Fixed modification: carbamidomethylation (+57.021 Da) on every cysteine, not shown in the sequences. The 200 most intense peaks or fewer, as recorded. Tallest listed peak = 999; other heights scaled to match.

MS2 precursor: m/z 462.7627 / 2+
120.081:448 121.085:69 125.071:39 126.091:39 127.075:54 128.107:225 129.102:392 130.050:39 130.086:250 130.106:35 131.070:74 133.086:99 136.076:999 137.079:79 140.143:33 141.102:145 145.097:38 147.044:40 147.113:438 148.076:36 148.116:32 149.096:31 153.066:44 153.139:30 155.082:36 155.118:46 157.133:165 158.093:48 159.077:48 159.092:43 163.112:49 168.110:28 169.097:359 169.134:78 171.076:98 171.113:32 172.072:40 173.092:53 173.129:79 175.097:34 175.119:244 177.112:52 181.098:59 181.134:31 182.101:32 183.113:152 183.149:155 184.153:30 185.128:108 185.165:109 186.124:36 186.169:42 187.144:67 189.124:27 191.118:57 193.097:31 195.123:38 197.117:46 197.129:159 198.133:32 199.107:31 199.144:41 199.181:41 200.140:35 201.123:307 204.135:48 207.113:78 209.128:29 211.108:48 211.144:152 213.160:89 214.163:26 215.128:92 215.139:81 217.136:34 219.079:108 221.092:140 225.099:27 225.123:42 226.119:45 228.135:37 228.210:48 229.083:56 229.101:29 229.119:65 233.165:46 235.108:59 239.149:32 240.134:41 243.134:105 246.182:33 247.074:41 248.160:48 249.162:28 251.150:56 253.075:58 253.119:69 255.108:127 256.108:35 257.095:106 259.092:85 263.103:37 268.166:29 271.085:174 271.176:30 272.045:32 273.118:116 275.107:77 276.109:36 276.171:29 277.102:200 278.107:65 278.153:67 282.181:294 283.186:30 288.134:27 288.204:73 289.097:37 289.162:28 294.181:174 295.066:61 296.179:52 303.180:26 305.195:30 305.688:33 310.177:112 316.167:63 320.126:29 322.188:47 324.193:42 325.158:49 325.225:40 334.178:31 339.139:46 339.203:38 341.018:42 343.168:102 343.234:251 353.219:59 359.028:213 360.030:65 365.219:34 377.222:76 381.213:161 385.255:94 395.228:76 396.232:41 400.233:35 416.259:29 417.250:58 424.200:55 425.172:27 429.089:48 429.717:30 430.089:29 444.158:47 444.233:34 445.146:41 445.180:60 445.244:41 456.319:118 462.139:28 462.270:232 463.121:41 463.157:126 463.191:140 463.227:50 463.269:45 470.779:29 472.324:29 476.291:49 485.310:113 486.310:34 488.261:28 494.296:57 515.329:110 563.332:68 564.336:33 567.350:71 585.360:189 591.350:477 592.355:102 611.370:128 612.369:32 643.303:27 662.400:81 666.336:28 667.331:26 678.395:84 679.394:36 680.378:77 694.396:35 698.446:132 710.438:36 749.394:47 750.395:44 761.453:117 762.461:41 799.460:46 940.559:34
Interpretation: YGIPLAYK
ID confidence: 0.99
Molecular formula: C46H69N9O11 | Theoretical neutral mass: 923.5117 Da | Precursor error: -0.9 ppm | Explained intensity: 24% | Cleavages seen: 7 of 7 | From protein: Serine/threonine-protein kinase Nek1 (NEK1, Q96PY6) | Position in protein: 315-322 | Species: Homo sapiens | Neutral mass: 923.511 Da
What each peak is:
147.113: y1
310.177: y2
381.213: y3
494.296: y4
591.350: y5
296.179: y5 2+
761.453: y7
221.092: b2
334.178: b3
129.102: y1-H2O
130.086: y1-NH3
316.167: b3-H2O
193.097: a2
268.166: int GIP
282.181: int PLA
445.244: int PLAY
136.076: imm(Y)
130.106: y1-H2O M+1
137.079: imm(Y) M+1
148.116: y1 M+1
283.186: int PLA M+1
592.355: y5 M+1
762.461: y7 M+1

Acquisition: Species: Homo sapiens. Conditions of this sample: strain: MOLM-14; material: cells; genotype: NRAS G12C; extract: multiplexed kinase inhibitor bead enrichment. For digestion, trypsin was used. The fragmentation method was HCD, and the measurements were made on Q Exactive HF.